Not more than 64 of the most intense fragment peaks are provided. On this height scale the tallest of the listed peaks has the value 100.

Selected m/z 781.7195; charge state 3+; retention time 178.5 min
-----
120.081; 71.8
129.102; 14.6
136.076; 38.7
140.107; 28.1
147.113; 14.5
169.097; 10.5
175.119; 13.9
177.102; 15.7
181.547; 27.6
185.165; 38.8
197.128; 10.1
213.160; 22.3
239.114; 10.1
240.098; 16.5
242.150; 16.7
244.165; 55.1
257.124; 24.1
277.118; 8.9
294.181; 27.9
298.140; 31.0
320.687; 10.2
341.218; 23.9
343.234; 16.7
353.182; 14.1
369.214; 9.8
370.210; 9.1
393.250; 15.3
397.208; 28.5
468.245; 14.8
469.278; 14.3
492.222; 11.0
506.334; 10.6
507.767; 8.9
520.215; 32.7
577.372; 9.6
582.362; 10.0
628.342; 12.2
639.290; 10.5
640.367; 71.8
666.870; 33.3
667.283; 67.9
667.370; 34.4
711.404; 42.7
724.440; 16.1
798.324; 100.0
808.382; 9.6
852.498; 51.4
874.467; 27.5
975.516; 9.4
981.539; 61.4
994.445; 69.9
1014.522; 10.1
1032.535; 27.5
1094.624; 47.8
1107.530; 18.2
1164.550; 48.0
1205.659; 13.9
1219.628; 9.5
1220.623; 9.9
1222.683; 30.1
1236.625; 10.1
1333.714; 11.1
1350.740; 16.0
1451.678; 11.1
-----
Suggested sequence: LN(-nh3)DGHFMPVLGFGTYAPAEVPK
Chance of being right: 70%
Lower-ranked matches: none of these, probability 30%
Fragment matches:
-----
120.081; 71.8 "imm F"
129.102; 14.6 "y(1)-18"
136.076; 38.7 "imm Y"
140.107; 28.1 "?"
147.113; 14.5 "y(1)"
169.097; 10.5 "int. AP"
175.119; 13.9 "?"
177.102; 15.7 "?"
181.547; 27.6 "?"
185.165; 38.8 "int. VL-28"
197.128; 10.1 "int. PV"
213.160; 22.3 "int. VL"
239.114; 10.1 "?"
240.098; 16.5 "?"
242.150; 16.7 "?"
244.165; 55.1 "y(2)"
257.124; 24.1 "?"
277.118; 8.9 "?"
294.181; 27.9 "?"
298.140; 31.0 "a(3)"
320.687; 10.2 "y(6)^2"
341.218; 23.9 "?"
343.234; 16.7 "y(3)"
353.182; 14.1 "?"
369.214; 9.8 "?"
370.210; 9.1 "?"
393.250; 15.3 "?"
397.208; 28.5 "int. PAEV"
468.245; 14.8 "?"
469.278; 14.3 "?"
492.222; 11.0 "a(5)"
506.334; 10.6 "?"
507.767; 8.9 "y(10)-18^2"
520.215; 32.7 "b(5)"
577.372; 9.6 "?"
582.362; 10.0 "?"
628.342; 12.2 "?"
639.290; 10.5 "a(6)"
640.367; 71.8 "y(6)"
666.870; 33.3 "?"
667.283; 67.9 "b(6)"
667.370; 34.4 "?"
711.404; 42.7 "y(7)"
724.440; 16.1 "?"
798.324; 100.0 "b(7)"
808.382; 9.6 "?"
852.498; 51.4 "?"
874.467; 27.5 "y(8)"
975.516; 9.4 "y(9)"
981.539; 61.4 "?"
994.445; 69.9 "b(9)"
1014.522; 10.1 "y(10)-18"
1032.535; 27.5 "y(10)"
1094.624; 47.8 "?"
1107.530; 18.2 "b(10)"
1164.550; 48.0 "b(11)"
1205.659; 13.9 "?"
1219.628; 9.5 "?"
1220.623; 9.9 "?"
1222.683; 30.1 "?"
1236.625; 10.1 "y(12)"
1333.714; 11.1 "?"
1350.740; 16.0 "?"
1451.678; 11.1 "b(14)-18"
-----

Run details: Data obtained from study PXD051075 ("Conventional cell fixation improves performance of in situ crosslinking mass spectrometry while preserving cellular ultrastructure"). Species in the dataset: Escherichia coli and Homo sapiens. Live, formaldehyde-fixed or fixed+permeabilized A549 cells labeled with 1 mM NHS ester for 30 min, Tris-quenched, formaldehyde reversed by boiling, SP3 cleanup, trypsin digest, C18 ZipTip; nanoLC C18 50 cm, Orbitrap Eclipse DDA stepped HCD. The sample: strain: A549; material: cells; treatment: no fixation; dose: 1 mM labeling reagent; time: 30 min labeling; medium: Ham's F-12K with 10% FBS. Proteolysis was carried out with trypsin. The measurements used Orbitrap Eclipse as the mass spectrometer and HCD for fragmentation.